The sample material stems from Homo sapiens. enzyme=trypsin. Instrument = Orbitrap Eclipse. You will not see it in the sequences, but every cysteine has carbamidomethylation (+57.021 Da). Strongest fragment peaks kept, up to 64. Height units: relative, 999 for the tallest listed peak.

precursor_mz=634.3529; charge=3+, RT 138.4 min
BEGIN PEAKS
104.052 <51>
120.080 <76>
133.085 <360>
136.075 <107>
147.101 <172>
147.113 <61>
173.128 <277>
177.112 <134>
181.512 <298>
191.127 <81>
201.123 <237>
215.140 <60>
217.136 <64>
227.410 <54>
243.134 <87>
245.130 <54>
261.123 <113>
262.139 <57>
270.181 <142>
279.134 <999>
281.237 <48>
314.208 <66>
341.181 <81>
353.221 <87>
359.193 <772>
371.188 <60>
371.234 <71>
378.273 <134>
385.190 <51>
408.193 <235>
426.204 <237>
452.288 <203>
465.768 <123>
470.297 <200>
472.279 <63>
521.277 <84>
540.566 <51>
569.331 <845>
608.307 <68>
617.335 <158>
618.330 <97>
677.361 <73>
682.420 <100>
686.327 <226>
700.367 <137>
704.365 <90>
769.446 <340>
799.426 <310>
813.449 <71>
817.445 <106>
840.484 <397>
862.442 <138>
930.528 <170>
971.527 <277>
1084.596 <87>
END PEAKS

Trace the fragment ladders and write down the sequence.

Converting the precursor at m/z 634.3529 (3+) to neutral mass gives 1900.037 Da.

y series read C-terminus first; origin at water plus a proton (19.018):
y1 147.113: +128.095 = K
y2 262.139: +115.026 = D
y3 359.193: +97.054 = P
y4 472.279: +113.086 = L/I
y5 569.331: +97.052 = P
y6 682.420: +113.089 = L/I
y7 769.446: +87.026 = S
y8 840.484: +71.038 = A
y9 971.527: +131.043 = M
y10 1084.596: +113.069 = L/I
Subtracting the last y ion from MH+: 816.45 = a gap of unknown composition

b series, read from the N-terminus, starting from a proton (1.007):
b2 243.134: +242.127 = a gap that fits E + L/I, or K + N (order open)
b3 371.188: +128.054 = Q
b5 617.335: +246.147 = a gap that fits F + V (order open)
b6 704.365: +87.030 = S
b7 817.445: +113.080 = L/I
b8 930.528: +113.083 = L/I

Putting the steps together: <gap 242.127>Q<gap 246.147>SLLMASLPLPDK. This is not a full sequence. I and L are not distinguished.

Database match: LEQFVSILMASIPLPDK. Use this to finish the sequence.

LE accounts for the 242.127 gap (calc. 242.127).
FV accounts for the 246.147 gap (calc. 246.137).
The peptide's calculated mass is 1900.038 Da.

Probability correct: 99%
Identified fragments: y1 = 147.113, y2 = 262.139, y3 = 359.193, y4 = 472.279, y5 = 569.331, y6 = 682.420, y7 = 769.446, y8 = 840.484, y9 = 971.527, y10 = 1084.596, b2 = 243.134, b3 = 371.188, b5 = 617.335, b6 = 704.365, b7 = 817.445, b8 = 930.528, y3-H2O = 341.181, b7-H2O = 799.426, a2 = 215.140, internal SI-CO = 173.128, internal SI = 201.123, internal LM-CO = 217.136, internal LM = 245.130, internal SIL = 314.208, immonium M = 104.052, immonium F = 120.080